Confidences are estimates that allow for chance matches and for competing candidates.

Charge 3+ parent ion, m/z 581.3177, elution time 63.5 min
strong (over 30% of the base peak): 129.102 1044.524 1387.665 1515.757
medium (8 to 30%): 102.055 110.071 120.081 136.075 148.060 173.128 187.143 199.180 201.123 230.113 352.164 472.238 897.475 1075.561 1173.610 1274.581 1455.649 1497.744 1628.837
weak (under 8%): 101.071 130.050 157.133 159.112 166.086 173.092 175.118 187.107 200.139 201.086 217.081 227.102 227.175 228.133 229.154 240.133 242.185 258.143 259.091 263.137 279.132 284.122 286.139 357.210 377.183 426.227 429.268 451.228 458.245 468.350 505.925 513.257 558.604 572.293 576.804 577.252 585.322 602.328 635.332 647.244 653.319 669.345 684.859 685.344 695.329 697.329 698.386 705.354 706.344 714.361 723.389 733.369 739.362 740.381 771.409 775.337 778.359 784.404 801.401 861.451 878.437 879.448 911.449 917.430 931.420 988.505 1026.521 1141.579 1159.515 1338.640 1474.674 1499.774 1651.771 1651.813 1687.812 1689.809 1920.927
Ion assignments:
148.060: y1
647.244: y6
775.337: y7
1044.524: y9
1274.581: y11
1387.665: y12
1515.757: y13
505.925: y13^3
1628.837: y14
227.175: b2
468.350: b4
130.050: y1-H2O
259.091: y2-H2O
1026.521: y9-H2O
1497.744: y13-H2O
199.180: a2
284.122: internal-PGE
357.210: internal-KID
472.238: internal-KIDD
102.055: imm. E
Putative peptide: ILKIDDIRKPGESEE [0.99]
PTMs: none | Intensity explained: 38% | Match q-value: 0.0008 | From protein: T-complex protein 1 subunit epsilon (Cct5, P80316) | Taxon: Mus musculus | Neutral mass: 1740.931 Da | Order not fixed by the main ion series: I7-R8, P10-E14

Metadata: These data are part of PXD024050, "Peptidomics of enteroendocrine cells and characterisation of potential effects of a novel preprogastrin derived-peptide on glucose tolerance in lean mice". The sample was prepared from Mus musculus. The peptides were analyzed without enzymatic digestion. Spectra were acquired on Q Exactive.